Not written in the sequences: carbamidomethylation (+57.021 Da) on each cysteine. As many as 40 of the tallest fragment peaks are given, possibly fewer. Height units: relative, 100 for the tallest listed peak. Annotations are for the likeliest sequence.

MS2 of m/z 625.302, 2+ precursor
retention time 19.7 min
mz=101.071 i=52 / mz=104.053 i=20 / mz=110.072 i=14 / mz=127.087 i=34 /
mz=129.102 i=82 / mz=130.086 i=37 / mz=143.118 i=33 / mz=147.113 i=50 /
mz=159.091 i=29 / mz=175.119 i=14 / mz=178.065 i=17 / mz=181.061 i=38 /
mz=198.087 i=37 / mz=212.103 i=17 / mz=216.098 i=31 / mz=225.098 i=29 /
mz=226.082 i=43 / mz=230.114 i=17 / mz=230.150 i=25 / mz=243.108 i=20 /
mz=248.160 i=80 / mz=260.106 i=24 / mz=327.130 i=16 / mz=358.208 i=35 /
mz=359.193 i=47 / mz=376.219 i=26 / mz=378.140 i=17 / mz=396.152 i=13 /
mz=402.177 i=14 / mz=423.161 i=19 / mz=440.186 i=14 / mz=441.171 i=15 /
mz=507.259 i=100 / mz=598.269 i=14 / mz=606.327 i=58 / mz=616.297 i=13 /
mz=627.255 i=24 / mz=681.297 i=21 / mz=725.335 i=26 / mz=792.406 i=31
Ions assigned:
147.11 y1 +K
248.16 y2 +T
376.22 y3 +Q
507.26 y4 +M
606.33 y5 +V
792.41 y6 +W
243.11 b2 +QN
129.10 y1-H2O
130.09 y1-NH3
230.15 y2-H2O
358.21 y3-H2O
359.19 y3-NH3
225.10 b2-H2O
226.08 b2-NH3
327.13 b3-NH3
440.19 b4-H2O
441.17 b4-NH3
627.26 b5-NH3
725.34 b6-H2O
101.07 a1
616.30 parent-H2O²⁺
198.09 internal-NT-H2O
212.10 internal-QT-H2O
216.10 internal-NT
230.11 internal-QT
260.11 internal-MQ
402.18 internal-TNW
104.05 imm(M)
159.09 imm(W)
Top hit: QNTNWVMQTK, probability 99%
Mods: none; Calculated monoisotopic mass: 1248.5921 Da; Matched intensity: 81%; Backbone bonds with an ion: 7 of 9; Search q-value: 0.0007; Order not shown by the fragments: Q1-N2, T3-N4

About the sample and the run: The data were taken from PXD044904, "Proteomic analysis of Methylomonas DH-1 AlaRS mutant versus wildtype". Taxon: Methylomonas sp. Sample conditions: strain: DH-1; material: cells; medium: nitrate mineral salts medium with 20% methane. For digestion, trypsin was used. Mass spectrometer: Q Exactive Plus. Fragmentation method: HCD.